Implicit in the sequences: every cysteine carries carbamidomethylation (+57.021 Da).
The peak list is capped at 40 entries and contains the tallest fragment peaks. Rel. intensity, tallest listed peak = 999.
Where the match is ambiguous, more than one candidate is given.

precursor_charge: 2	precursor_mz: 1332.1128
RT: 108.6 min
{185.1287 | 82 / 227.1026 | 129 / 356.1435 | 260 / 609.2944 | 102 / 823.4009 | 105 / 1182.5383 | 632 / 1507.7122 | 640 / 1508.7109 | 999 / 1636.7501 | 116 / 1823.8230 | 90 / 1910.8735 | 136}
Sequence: IAVDPEESWEPEVPFDDVSAFER
Posterior probability: 0.90
Modifications: none
Error: +1.3 ppm
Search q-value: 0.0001
Order not fixed by the main ion series: I1-A2, V3-W9, P11-V13, P14-D16, D17-V18, S19-R23
Identified fragments: 609.2944: y5+, 823.4009: y7+, 1182.5383: y10+, 1507.7122: y13+, 1636.7501: y14+, 185.1287: b2+, 227.1026: PE internal, 356.1435: PEE internal, 1508.7109: y13+ iso1

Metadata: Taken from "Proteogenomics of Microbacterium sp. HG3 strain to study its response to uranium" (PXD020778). Taxon: Microbacterium sp. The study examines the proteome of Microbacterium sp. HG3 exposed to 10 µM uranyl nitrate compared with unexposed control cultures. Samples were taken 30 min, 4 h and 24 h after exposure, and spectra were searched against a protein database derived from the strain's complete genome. Sample details: strain: HG3. The peptides result from digestion with trypsin. These spectra were measured on Q Exactive HF.